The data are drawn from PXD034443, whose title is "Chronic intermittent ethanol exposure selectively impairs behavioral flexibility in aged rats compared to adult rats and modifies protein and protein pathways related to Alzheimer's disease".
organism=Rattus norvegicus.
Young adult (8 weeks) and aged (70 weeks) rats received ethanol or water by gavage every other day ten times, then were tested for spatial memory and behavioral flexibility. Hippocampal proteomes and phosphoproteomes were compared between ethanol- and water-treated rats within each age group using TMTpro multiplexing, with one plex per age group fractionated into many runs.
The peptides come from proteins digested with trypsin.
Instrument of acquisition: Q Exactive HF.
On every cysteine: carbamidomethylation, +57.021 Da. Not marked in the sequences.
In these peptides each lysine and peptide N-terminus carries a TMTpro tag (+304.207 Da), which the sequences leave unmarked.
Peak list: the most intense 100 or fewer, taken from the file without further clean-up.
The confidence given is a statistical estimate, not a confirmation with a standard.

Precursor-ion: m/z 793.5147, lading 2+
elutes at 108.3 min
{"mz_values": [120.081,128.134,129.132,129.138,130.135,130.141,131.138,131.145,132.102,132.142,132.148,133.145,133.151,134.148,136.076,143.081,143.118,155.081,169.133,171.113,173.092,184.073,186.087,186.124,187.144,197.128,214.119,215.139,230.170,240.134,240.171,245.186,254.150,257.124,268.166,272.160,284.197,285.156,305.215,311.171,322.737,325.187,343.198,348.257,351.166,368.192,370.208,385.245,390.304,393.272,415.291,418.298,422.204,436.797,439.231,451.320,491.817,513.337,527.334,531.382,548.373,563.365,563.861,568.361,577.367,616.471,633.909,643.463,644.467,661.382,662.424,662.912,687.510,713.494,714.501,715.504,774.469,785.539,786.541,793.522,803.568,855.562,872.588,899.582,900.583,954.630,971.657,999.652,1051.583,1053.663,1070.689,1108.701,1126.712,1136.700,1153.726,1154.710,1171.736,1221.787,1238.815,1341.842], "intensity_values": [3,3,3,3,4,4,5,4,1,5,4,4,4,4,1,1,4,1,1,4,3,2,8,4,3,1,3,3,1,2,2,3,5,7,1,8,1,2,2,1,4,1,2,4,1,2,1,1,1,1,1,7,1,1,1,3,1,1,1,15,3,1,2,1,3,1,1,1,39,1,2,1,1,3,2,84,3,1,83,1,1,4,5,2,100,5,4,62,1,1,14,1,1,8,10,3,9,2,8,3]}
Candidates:
#1 LLLAANVATLGLL: almost certain, 99%
Mods: only the fixed ones
Calculated mass: 1585.0139 Da
Intensity explained: 86%
Backbone bonds with an ion: 10 of 12
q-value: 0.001
Source protein: Neurochondrin (Ncdn, O35095)
Position in protein: 563-575
Taxon: Rattus norvegicus
Neutral mass: 1585.015 Da
Peptide ends: one end was not made by the enzyme
Peak annotations: 128.134 -> reporter, 129.132 -> reporter, 129.138 -> reporter, 130.135 -> reporter, 130.141 -> reporter, 131.138 -> reporter, 131.145 -> reporter, 132.142 -> reporter, 132.148 -> reporter, 133.145 -> reporter, 133.151 -> reporter, 134.148 -> reporter, 143.081 -> internal-AA, 143.118 -> internal-VA-CO, 155.081 -> internal-AT-H2O, 171.113 -> internal-VA, 173.092 -> internal-AT, 186.087 -> internal-AN, 186.124 -> internal-NV-CO, 187.144 -> internal-TL-CO, 197.128 -> internal-TL-H2O, 214.119 -> internal-NV, 215.139 -> internal-TL, 245.186 -> y2, 254.150 -> internal-VAT-H2O, 257.124 -> internal-AAN, 272.160 -> internal-VAT, 284.197 -> y3-H2O, 285.156 -> internal-ANV, 305.215 -> tag ion, 343.198 -> internal-ATLG, 370.208 -> internal-LAAN, 385.245 -> internal-VATL, 390.304 -> a1, 415.291 -> y4, 418.298 -> b1, 531.382 -> b2, 616.471 -> a3, 644.467 -> b3, 687.510 -> a4, 715.504 -> b4, 786.541 -> b5, 872.588 -> a6, 900.583 -> b6, 971.657 -> a7, 999.652 -> b7, 1053.663 -> b8-NH3, 1070.689 -> b8, 1153.726 -> b9-H2O, 1154.710 -> b9-NH3, 1171.736 -> b9, 1341.842 -> b11